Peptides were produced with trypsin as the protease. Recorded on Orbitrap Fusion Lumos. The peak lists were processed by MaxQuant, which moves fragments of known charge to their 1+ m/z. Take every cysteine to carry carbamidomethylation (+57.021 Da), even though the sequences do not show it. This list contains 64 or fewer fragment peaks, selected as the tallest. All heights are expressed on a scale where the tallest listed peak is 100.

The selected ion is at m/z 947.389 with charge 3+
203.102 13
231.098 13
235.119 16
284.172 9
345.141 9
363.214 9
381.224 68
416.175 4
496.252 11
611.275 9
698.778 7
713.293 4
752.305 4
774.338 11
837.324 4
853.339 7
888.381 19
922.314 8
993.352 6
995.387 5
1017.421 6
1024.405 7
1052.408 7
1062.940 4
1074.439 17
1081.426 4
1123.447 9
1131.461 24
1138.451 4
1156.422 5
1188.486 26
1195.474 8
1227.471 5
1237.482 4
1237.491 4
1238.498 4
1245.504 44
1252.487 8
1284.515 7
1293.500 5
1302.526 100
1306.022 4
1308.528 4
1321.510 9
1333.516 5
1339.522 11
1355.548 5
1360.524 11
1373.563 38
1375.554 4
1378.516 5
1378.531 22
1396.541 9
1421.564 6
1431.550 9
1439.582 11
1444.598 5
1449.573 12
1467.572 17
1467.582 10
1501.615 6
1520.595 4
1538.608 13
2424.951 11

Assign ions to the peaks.
- y_2 +HK, 284.172
- y_3 +P, 381.224
- y_4 +D, 496.252
- y_5 +D, 611.275
- y_6 +Y, 774.338
- y_7 +N, 888.381
- y_8 +E, 1017.421
- y_9 +G, 1074.439
- y_10 +G, 1131.461
- y_11 +G, 1188.486
- y_12 +G, 1245.504
- y_13 +G, 1302.526
- y_14 +A, 1373.563
- y_15 +A, 1444.598
- y_16 +G, 1501.615
- y_25++, 1062.940
- y_28 +GDQ, 2424.951
- b_2 +TE, 231.098
- b_3 +N, 345.141
- b_4 +A, 416.175
- b_8, 853.339
- b_11 +GGG, 1024.405
- b_12 +G, 1081.426
- b_13 +G, 1138.451
- b_14 +G, 1195.474
- b_15 +G, 1252.487
- b_16 +S, 1339.522
- b_17 +G, 1396.541
- b_17++, 698.778
- b_18 +A, 1467.582
- b_19 +A, 1538.608
- y_3-H2O, 363.214
- y_13-H2O, 1284.515
- y_14-H2O, 1355.548
- b_16-H2O, 1321.510
- b_17-H2O, 1378.531
- b_18-H2O, 1449.573
- b_19-H2O, 1520.595
- a_2, 203.102
- a_18, 1439.582
- internal-PH, 235.119

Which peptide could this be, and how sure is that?
TENAGDQHGGGGGGGSGAAGGGGGENYDDPHK (prob. 99%)

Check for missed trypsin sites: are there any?
It has none.

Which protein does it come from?
Heterogeneous nuclear ribonucleoprotein L (Hnrnpl, Q8R081), residues 63 to 94.

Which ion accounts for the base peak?
Assignment for m/z 1302.526: y_13, i.e. the last 13 residues (GGGGGENYDDPHK), charge 1+.

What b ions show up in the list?
b2, b3, b4, b8, b11, b12, b13, b14, b15, b16, b17, b18 and b19.